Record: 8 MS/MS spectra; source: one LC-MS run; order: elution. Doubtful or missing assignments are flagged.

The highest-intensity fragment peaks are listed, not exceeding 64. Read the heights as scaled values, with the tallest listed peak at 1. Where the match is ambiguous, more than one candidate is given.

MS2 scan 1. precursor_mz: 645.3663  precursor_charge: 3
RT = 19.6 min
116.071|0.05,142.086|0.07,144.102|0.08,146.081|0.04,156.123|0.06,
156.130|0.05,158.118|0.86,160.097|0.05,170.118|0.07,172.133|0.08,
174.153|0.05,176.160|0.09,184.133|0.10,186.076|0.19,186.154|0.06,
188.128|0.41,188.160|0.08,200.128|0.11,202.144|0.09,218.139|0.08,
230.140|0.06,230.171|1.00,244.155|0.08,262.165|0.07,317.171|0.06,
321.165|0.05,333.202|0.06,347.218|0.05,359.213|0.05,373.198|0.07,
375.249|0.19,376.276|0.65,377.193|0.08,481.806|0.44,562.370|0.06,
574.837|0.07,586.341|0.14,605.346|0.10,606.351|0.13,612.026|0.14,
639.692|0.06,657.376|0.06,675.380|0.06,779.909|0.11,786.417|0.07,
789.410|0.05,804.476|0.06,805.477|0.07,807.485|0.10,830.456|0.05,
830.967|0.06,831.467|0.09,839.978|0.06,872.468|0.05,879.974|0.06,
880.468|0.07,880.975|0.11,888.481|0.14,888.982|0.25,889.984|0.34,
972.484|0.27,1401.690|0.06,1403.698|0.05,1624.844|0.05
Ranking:
* [+229.1629]-QK[+100.0160]AEADK[+229.1629]NDK[+229.1629] (90%)
Modified residues: a TMT 6/10/11-plex tag on the N-terminus, succinylation on K2, a TMT 6/10/11-plex tag on K7 and a TMT 6/10/11-plex tag on K10; Bond coverage: 6 of 9
Fragment annotation:
116.071|0.05 unknown,142.086|0.07 unknown,144.102|0.08 unknown,146.081|0.04 unknown,156.123|0.06 unknown,
156.130|0.05 unknown,158.118|0.86 unknown,160.097|0.05 unknown,170.118|0.07 unknown,172.133|0.08 unknown,
174.153|0.05 unknown,176.160|0.09 unknown,184.133|0.10 unknown,186.076|0.19 unknown,186.154|0.06 unknown,
188.128|0.41 unknown,188.160|0.08 unknown,200.128|0.11 unknown,202.144|0.09 unknown,218.139|0.08 unknown,
230.140|0.06 unknown,230.171|1.00 whole tag,244.155|0.08 unknown,262.165|0.07 unknown,317.171|0.06 unknown,
321.165|0.05 unknown,333.202|0.06 unknown,347.218|0.05 unknown,359.213|0.05 unknown,373.198|0.07 unknown,
375.249|0.19 unknown,376.276|0.65 y1,377.193|0.08 unknown,481.806|0.44 y4(2+),562.370|0.06 unknown,
574.837|0.07 y6(2+),586.341|0.14 b2,605.346|0.10 y3,606.351|0.13 unknown,612.026|0.14 unknown,
639.692|0.06 prec-NH3(3+),657.376|0.06 b3,675.380|0.06 unknown,779.909|0.11 b9(2+),786.417|0.07 b4,
789.410|0.05 unknown,804.476|0.06 unknown,805.477|0.07 unknown,807.485|0.10 unknown,830.456|0.05 unknown,
830.967|0.06 unknown,831.467|0.09 unknown,839.978|0.06 unknown,872.468|0.05 unknown,879.974|0.06 unknown,
880.468|0.07 unknown,880.975|0.11 unknown,888.481|0.14 unknown,888.982|0.25 unknown,889.984|0.34 unknown,
972.484|0.27 b6,1401.690|0.06 unknown,1403.698|0.05 unknown,1624.844|0.05 unknown

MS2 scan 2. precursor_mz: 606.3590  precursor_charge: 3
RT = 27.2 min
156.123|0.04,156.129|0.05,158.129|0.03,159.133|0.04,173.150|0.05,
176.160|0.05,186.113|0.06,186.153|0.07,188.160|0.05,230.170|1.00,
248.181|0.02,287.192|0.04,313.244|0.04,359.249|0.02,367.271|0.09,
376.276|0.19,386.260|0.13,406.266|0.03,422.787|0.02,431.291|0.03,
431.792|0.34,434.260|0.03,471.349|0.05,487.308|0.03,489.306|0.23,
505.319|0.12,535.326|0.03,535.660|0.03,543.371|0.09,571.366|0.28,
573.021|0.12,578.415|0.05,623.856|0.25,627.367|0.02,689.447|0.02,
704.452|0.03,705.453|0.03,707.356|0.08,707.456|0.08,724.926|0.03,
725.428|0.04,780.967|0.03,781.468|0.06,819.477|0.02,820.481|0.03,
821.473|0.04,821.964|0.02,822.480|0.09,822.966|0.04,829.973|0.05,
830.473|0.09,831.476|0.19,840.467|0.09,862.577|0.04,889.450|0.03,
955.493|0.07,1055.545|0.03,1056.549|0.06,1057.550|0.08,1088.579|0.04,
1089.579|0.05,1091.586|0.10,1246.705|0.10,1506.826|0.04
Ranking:
* [+229.1629]-IK[+100.0160]PGDDEK[+229.1629]K[+229.1629] (90%)
Modified residues: a TMT 6/10/11-plex tag on the N-terminus, succinylation on K2, a TMT 6/10/11-plex tag on K8 and a TMT 6/10/11-plex tag on K9; Bond coverage: 5 of 8
Fragment annotation:
156.123|0.04 unknown,156.129|0.05 unknown,158.129|0.03 unknown,159.133|0.04 unknown,173.150|0.05 unknown,
176.160|0.05 unknown,186.113|0.06 unknown,186.153|0.07 unknown,188.160|0.05 unknown,230.170|1.00 whole tag,
248.181|0.02 unknown,287.192|0.04 unknown,313.244|0.04 unknown,359.249|0.02 y1-NH3,367.271|0.09 y2(2+),
376.276|0.19 y1,386.260|0.13 unknown,406.266|0.03 unknown,422.787|0.02 y3-H2O(2+),431.291|0.03 unknown,
431.792|0.34 y3(2+),434.260|0.03 unknown,471.349|0.05 unknown,487.308|0.03 unknown,489.306|0.23 y4(2+),
505.319|0.12 unknown,535.326|0.03 unknown,535.660|0.03 unknown,543.371|0.09 a2,571.366|0.28 b2,
573.021|0.12 unknown,578.415|0.05 unknown,623.856|0.25 y7(2+),627.367|0.02 unknown,689.447|0.02 unknown,
704.452|0.03 unknown,705.453|0.03 unknown,707.356|0.08 unknown,707.456|0.08 unknown,724.926|0.03 unknown,
725.428|0.04 unknown,780.967|0.03 unknown,781.468|0.06 unknown,819.477|0.02 unknown,820.481|0.03 unknown,
821.473|0.04 unknown,821.964|0.02 unknown,822.480|0.09 unknown,822.966|0.04 unknown,829.973|0.05 unknown,
830.473|0.09 unknown,831.476|0.19 unknown,840.467|0.09 b5,862.577|0.04 y3,889.450|0.03 unknown,
955.493|0.07 b6,1055.545|0.03 unknown,1056.549|0.06 unknown,1057.550|0.08 unknown,1088.579|0.04 unknown,
1089.579|0.05 unknown,1091.586|0.10 unknown,1246.705|0.10 y7,1506.826|0.04 unknown

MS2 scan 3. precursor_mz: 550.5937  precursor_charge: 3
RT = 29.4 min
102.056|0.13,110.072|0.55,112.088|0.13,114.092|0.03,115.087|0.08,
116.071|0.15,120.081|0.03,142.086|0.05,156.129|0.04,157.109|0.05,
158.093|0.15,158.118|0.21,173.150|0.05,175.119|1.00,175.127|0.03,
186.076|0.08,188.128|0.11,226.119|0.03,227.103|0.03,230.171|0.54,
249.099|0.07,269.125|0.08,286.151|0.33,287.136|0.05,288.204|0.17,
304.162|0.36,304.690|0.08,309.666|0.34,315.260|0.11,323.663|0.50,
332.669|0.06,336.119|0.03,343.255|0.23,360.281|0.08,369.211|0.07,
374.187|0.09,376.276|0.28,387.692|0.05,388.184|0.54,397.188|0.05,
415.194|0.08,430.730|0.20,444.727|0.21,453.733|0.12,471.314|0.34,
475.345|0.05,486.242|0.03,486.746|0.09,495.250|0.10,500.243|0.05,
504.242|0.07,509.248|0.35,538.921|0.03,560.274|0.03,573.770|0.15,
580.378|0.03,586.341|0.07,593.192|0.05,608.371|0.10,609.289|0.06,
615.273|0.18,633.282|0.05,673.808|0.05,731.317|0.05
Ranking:
* [+229.1629]-IQHELEEAEER plus a calcium ion in place of two protons (+37.947 Da), site not determined (45%)
* [+229.1629]-LQHELEEAEER with a calcium ion in place of two protons (+37.947 Da) (unlocalised) (45%)
I/L variants: identical fragment masses.
Fragment annotation, assuming the first:
102.056|0.13 imm. E,110.072|0.55 imm. H,112.088|0.13 imm. R-NH3,114.092|0.03 unknown,115.087|0.08 unknown,
116.071|0.15 unknown,120.081|0.03 unknown,142.086|0.05 unknown,156.129|0.04 unknown,157.109|0.05 y1-H2O,
158.093|0.15 y1-NH3,158.118|0.21 unknown,173.150|0.05 unknown,175.119|1.00 y1,175.127|0.03 unknown,
186.076|0.08 unknown,188.128|0.11 unknown,226.119|0.03 unknown,227.103|0.03 unknown,230.171|0.54 whole tag,
249.099|0.07 unknown,269.125|0.08 unknown,286.151|0.33 y2-H2O,287.136|0.05 y2-NH3,288.204|0.17 unknown,
304.162|0.36 y2,304.690|0.08 b3(2+),309.666|0.34 unknown,315.260|0.11 a1,323.663|0.50 unknown,
332.669|0.06 unknown,336.119|0.03 unknown,343.255|0.23 b1,360.281|0.08 unknown,369.211|0.07 unknown,
374.187|0.09 unknown,376.276|0.28 unknown,387.692|0.05 unknown,388.184|0.54 b4(2+),397.188|0.05 unknown,
415.194|0.08 y3-H2O,430.730|0.20 unknown,444.727|0.21 b5(2+),453.733|0.12 unknown,471.314|0.34 b2,
475.345|0.05 unknown,486.242|0.03 unknown,486.746|0.09 unknown,495.250|0.10 unknown,500.243|0.05 b6-H2O(2+),
504.242|0.07 y4,509.248|0.35 b6(2+),538.921|0.03 unknown,560.274|0.03 unknown,573.770|0.15 b7(2+),
580.378|0.03 a3,586.341|0.07 unknown,593.192|0.05 unknown,608.371|0.10 b3,609.289|0.06 b8(2+),
615.273|0.18 y5-H2O,633.282|0.05 y5,673.808|0.05 b9(2+),731.317|0.05 unknown

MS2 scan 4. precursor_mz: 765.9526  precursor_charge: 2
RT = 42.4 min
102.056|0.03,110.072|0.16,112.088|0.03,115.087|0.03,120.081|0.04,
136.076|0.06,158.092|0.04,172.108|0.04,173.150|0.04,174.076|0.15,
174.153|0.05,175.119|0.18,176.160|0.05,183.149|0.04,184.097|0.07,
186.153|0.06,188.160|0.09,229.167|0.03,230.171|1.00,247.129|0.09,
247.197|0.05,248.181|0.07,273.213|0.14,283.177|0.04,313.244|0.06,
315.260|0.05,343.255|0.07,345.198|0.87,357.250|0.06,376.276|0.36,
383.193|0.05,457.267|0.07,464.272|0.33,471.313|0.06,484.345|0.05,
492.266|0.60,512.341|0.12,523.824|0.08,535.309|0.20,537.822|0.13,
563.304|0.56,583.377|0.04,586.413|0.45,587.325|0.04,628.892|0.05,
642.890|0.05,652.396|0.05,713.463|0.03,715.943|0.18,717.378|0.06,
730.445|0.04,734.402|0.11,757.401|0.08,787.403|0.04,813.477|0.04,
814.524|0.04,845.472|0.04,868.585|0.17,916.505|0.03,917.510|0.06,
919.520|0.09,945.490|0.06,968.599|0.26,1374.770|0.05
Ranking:
* [+229.1629]-DFAPGK[+100.0160]PLK[+229.1629] (90%)
Modified residues: a TMT 6/10/11-plex tag on the N-terminus, succinylation on K6 and a TMT 6/10/11-plex tag on K9; Bond coverage: 6 of 8
Fragment annotation:
102.056|0.03 unknown,110.072|0.16 unknown,112.088|0.03 unknown,115.087|0.03 unknown,120.081|0.04 imm. F,
136.076|0.06 unknown,158.092|0.04 unknown,172.108|0.04 unknown,173.150|0.04 unknown,174.076|0.15 unknown,
174.153|0.05 unknown,175.119|0.18 unknown,176.160|0.05 unknown,183.149|0.04 unknown,184.097|0.07 unknown,
186.153|0.06 unknown,188.160|0.09 unknown,229.167|0.03 unknown,230.171|1.00 whole tag,247.129|0.09 unknown,
247.197|0.05 unknown,248.181|0.07 unknown,273.213|0.14 unknown,283.177|0.04 unknown,313.244|0.06 unknown,
315.260|0.05 unknown,343.255|0.07 unknown,345.198|0.87 b1,357.250|0.06 unknown,376.276|0.36 y1,
383.193|0.05 internal PGK[+100.0160],457.267|0.07 unknown,464.272|0.33 a2,471.313|0.06 unknown,484.345|0.05 unknown,
492.266|0.60 b2,512.341|0.12 unknown,523.824|0.08 unknown,535.309|0.20 a3,537.822|0.13 unknown,
563.304|0.56 b3,583.377|0.04 unknown,586.413|0.45 y3,587.325|0.04 unknown,628.892|0.05 unknown,
642.890|0.05 unknown,652.396|0.05 unknown,713.463|0.03 unknown,715.943|0.18 unknown,717.378|0.06 b5,
730.445|0.04 unknown,734.402|0.11 unknown,757.401|0.08 unknown,787.403|0.04 unknown,813.477|0.04 unknown,
814.524|0.04 y4,845.472|0.04 unknown,868.585|0.17 unknown,916.505|0.03 unknown,917.510|0.06 unknown,
919.520|0.09 unknown,945.490|0.06 b6,968.599|0.26 y6,1374.770|0.05 unknown

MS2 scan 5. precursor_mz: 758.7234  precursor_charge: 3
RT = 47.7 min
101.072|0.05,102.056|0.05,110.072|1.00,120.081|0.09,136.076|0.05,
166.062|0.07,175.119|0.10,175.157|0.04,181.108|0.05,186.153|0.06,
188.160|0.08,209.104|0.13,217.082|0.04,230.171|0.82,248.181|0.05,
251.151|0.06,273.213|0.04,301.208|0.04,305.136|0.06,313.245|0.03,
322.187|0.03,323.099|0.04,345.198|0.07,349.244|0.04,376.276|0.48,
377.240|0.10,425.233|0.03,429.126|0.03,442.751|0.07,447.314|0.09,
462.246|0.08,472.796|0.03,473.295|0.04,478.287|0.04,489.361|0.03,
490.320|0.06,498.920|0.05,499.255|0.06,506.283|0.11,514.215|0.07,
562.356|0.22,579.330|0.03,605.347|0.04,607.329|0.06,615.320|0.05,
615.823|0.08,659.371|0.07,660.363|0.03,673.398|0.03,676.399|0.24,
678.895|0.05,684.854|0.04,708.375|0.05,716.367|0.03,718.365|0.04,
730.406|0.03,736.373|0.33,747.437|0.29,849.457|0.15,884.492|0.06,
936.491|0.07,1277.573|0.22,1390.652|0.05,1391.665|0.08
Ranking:
* [+229.1629]-FETEISED[-18.0106]DIHANWK[+229.1629] (40%)
* [+229.1629]-FETEISEDD[-18.0106]IHANWK[+229.1629] (40%)
* [+229.1629]-FETEISE[-18.0106]DDIHANWK[+229.1629] (5%)
Same sequence; the site is what is uncertain.
Fragment annotation, assuming the first:
101.072|0.05 unknown,102.056|0.05 imm. E,110.072|1.00 imm. H,120.081|0.09 imm. F,136.076|0.05 unknown,
166.062|0.07 unknown,175.119|0.10 unknown,175.157|0.04 unknown,181.108|0.05 internal HA-CO,186.153|0.06 unknown,
188.160|0.08 unknown,209.104|0.13 internal HA,217.082|0.04 internal SE,230.171|0.82 whole tag,248.181|0.05 unknown,
251.151|0.06 internal IH,273.213|0.04 unknown,301.208|0.04 unknown,305.136|0.06 unknown,313.245|0.03 unknown,
322.187|0.03 internal IHA,323.099|0.04 unknown,345.198|0.07 unknown,349.244|0.04 a1,376.276|0.48 y1,
377.240|0.10 b1,425.233|0.03 unknown,429.126|0.03 internal SED[-18.0106]D,442.751|0.07 y5(2+),447.314|0.09 unknown,
462.246|0.08 unknown,472.796|0.03 unknown,473.295|0.04 unknown,478.287|0.04 a2,489.361|0.03 unknown,
490.320|0.06 unknown,498.920|0.05 unknown,499.255|0.06 unknown,506.283|0.11 b2,514.215|0.07 unknown,
562.356|0.22 y2,579.330|0.03 a3,605.347|0.04 unknown,607.329|0.06 b3,615.320|0.05 unknown,
615.823|0.08 unknown,659.371|0.07 y3-NH3,660.363|0.03 unknown,673.398|0.03 unknown,676.399|0.24 y3,
678.895|0.05 unknown,684.854|0.04 unknown,708.375|0.05 a4,716.367|0.03 unknown,718.365|0.04 b4-H2O,
730.406|0.03 y4-NH3,736.373|0.33 b4,747.437|0.29 y4,849.457|0.15 b5,884.492|0.06 y5,
936.491|0.07 b6,1277.573|0.22 b9,1390.652|0.05 b10,1391.665|0.08 b10 13C

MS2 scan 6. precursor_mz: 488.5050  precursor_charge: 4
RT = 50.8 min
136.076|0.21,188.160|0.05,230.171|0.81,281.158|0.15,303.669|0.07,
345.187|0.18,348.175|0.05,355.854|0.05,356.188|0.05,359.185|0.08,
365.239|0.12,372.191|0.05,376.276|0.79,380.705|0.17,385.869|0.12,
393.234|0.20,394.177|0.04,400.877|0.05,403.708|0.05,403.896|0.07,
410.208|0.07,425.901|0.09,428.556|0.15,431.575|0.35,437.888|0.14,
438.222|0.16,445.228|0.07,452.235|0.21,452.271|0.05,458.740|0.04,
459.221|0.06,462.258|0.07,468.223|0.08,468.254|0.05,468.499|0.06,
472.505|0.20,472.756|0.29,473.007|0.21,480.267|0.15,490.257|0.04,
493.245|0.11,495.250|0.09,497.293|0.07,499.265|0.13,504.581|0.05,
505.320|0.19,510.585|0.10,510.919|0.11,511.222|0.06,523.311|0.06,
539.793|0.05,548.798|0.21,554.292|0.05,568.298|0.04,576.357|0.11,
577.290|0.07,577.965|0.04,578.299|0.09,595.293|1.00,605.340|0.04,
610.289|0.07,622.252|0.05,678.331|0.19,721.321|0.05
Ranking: no reliable match

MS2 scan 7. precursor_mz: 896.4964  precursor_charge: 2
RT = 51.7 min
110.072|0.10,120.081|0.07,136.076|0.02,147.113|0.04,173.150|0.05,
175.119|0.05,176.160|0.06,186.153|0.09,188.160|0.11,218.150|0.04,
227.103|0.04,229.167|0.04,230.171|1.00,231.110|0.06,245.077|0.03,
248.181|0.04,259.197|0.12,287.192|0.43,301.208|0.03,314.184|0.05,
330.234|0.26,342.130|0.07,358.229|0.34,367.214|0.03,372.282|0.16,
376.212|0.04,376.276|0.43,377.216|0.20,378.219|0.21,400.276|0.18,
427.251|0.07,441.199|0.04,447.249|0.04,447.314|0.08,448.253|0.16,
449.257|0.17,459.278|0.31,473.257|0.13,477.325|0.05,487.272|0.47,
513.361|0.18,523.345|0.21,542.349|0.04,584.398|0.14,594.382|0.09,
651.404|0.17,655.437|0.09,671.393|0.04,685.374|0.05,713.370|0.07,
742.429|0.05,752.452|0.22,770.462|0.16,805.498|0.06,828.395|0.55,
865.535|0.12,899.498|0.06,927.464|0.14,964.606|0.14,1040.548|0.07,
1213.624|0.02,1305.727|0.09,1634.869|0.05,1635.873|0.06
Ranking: no confident match

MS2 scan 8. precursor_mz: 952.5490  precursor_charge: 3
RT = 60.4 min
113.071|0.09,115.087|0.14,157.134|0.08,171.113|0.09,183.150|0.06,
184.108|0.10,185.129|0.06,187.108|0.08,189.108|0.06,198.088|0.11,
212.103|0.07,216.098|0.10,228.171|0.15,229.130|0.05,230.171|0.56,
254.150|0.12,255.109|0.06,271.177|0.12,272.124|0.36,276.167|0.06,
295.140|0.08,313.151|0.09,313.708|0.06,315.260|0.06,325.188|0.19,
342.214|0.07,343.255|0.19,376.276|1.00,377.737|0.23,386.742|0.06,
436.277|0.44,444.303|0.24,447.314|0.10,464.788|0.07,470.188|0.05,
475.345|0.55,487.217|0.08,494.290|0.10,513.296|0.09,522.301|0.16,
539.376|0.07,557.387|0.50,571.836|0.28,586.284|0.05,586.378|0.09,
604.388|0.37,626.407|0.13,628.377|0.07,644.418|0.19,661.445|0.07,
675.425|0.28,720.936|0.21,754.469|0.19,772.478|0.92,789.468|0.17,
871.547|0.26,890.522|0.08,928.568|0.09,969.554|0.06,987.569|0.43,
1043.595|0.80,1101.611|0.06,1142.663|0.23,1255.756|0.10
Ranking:
* [+229.1629]-ITLSQVGDVLRALGTN[+0.9840]PTNAEVK[+229.1629] (55%)
* [+229.1629]-ITLSQVGDVLRALGTNPTNAEVK[+229.1629] with an M+1 precursor (35%)
Deamidation and a 13C precursor both add about 1 Da.
Fragment annotation, assuming the first:
113.071|0.09 unknown,115.087|0.14 unknown,157.134|0.08 internal AL-CO,171.113|0.09 internal LG,183.150|0.06 unknown,
184.108|0.10 unknown,185.129|0.06 internal AL,187.108|0.08 unknown,189.108|0.06 unknown,198.088|0.11 internal SQ-H2O,
212.103|0.07 unknown,216.098|0.10 internal SQ,228.171|0.15 unknown,229.130|0.05 unknown,230.171|0.56 whole tag,
254.150|0.12 unknown,255.109|0.06 unknown,271.177|0.12 unknown,272.124|0.36 internal VGD,276.167|0.06 unknown,
295.140|0.08 internal PTN-H2O,313.151|0.09 internal PTN,313.708|0.06 unknown,315.260|0.06 a1,325.188|0.19 unknown,
342.214|0.07 unknown,343.255|0.19 b1,376.276|1.00 y1,377.737|0.23 unknown,386.742|0.06 unknown,
436.277|0.44 unknown,444.303|0.24 b2,447.314|0.10 unknown,464.788|0.07 unknown,470.188|0.05 unknown,
475.345|0.55 y2,487.217|0.08 unknown,494.290|0.10 y7(2+),513.296|0.09 unknown,522.301|0.16 unknown,
539.376|0.07 b3-H2O,557.387|0.50 b3,571.836|0.28 unknown,586.284|0.05 unknown,586.378|0.09 y3-H2O,
604.388|0.37 y3,626.407|0.13 b4-H2O,628.377|0.07 unknown,644.418|0.19 b4,661.445|0.07 unknown,
675.425|0.28 y4,720.936|0.21 unknown,754.469|0.19 b5-H2O,772.478|0.92 b5,789.468|0.17 y5,
871.547|0.26 b6,890.522|0.08 y6,928.568|0.09 b7,969.554|0.06 y7-H2O,987.569|0.43 y7,
1043.595|0.80 b8,1101.611|0.06 unknown,1142.663|0.23 b9,1255.756|0.10 b10

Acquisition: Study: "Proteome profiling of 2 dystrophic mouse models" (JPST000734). The origin of the sample is Mus musculus. Recorded for this sample: strain: C57BL/6 background; material: tibialis anterior muscle; health: mixed: healthy and Duchenne muscular dystrophy models; time: 80 weeks of age; multiplexed genotypes: wild type, mdx, mdx52 (3 mice each); fraction: IEF fraction 40. Cleaved with trypsin. MS/MS on Q Exactive, fragmentation by HCD.